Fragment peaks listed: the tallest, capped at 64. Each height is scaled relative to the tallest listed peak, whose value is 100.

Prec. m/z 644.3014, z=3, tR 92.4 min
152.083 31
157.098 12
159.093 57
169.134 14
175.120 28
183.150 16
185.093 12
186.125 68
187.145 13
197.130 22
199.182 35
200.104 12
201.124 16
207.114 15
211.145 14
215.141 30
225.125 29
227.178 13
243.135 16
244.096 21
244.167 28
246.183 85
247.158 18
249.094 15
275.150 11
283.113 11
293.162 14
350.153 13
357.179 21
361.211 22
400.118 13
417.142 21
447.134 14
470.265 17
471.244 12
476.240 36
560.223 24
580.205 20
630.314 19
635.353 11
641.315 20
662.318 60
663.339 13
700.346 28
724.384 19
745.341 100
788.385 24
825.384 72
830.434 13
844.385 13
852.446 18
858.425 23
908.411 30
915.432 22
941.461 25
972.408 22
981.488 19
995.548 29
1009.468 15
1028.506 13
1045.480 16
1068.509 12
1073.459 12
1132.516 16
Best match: K[Carbamidomethyl]ITDDDLTM[Oxidation]YWDDVK (0.80); [Carbamidomethyl]-KITDDDLTM[Oxidation]YWDDVK (0.05)
Measured neutral mass: 1929.882 Da
Annotated peaks under the best match:
- b6, 745.341
- y2, 246.183
- y6, 825.384
- y5, 662.318
- W immonium, 159.093
- y4, 476.240
- b8-H2O, 941.461
- b7, 858.425
- y3, 361.211
- internal WDD, 417.142
- internal YWDD, 580.205
- b5, 630.314
- y8-CH4SO, 1009.468
- a7, 830.434
- y8, 1073.459

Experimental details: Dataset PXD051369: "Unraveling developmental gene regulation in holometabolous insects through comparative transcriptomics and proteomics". In terms of species, the sample is from Bombyx mori. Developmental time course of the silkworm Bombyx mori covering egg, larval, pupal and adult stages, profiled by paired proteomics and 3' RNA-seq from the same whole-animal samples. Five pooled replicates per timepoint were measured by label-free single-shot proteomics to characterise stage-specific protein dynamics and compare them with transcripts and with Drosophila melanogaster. Recorded for this sample: material: whole animal; time: egg, freshly laid (white); stage: egg. Peptides were generated by digestion with trypsin. Precursors were fragmented using HCD; instrument: Orbitrap Exploris 480.